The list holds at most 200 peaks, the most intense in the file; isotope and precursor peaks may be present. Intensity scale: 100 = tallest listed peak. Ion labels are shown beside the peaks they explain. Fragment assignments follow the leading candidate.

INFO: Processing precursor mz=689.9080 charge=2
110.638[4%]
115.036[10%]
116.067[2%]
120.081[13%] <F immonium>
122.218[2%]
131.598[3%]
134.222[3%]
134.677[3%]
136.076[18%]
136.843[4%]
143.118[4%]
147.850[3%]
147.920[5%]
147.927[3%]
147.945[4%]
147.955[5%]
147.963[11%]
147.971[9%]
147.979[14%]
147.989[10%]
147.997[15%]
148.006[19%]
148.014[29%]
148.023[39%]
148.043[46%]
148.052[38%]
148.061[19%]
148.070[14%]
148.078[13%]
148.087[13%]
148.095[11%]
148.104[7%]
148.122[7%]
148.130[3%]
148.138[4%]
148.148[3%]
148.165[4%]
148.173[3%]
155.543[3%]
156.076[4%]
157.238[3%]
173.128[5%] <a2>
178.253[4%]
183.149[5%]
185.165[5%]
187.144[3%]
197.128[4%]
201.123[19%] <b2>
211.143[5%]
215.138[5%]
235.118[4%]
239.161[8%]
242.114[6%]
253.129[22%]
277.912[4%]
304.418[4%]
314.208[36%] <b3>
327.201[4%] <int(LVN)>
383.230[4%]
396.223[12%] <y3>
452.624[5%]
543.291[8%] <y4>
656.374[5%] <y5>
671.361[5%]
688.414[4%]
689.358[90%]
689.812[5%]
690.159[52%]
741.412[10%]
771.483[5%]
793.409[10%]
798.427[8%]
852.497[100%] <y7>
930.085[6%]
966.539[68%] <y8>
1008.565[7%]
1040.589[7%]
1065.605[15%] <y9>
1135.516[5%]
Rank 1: SLLVNPVLFPNR[Label:13C(6)15N(4)] - 0.99
Calculated mass: 1377.8008 Da
Mass error: +0.5 ppm
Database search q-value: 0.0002
Organism: Homo sapiens
Neutral mass: 1377.801 Da
Order not shown by the fragments: S1-L2, P6-V7, P10-R12

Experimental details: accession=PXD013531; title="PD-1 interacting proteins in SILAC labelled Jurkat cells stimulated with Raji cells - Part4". The sample comes from Homo sapiens. Jurkat-PD-1-OST cells mixed with SILAC heavy (Lys8/Arg10) Raji cells plus SEE, lysed in n-dodecyl-β-maltoside, Strep-Tactin affinity purification, trypsin digestion; Orbitrap Fusion Lumos HCD data-dependent acquisition. Conditions of this sample: strain: Jurkat T cells with heavy-labelled Raji B cells; material: PD-1-OST affinity-purified complexes from cell lysate; extract: Strep-Tactin affinity purification. The peptides come from proteins digested with trypsin. Acquisition was done on Orbitrap Fusion Lumos. Fragment peaks have been charge-reduced to 1+ wherever their charge could be determined.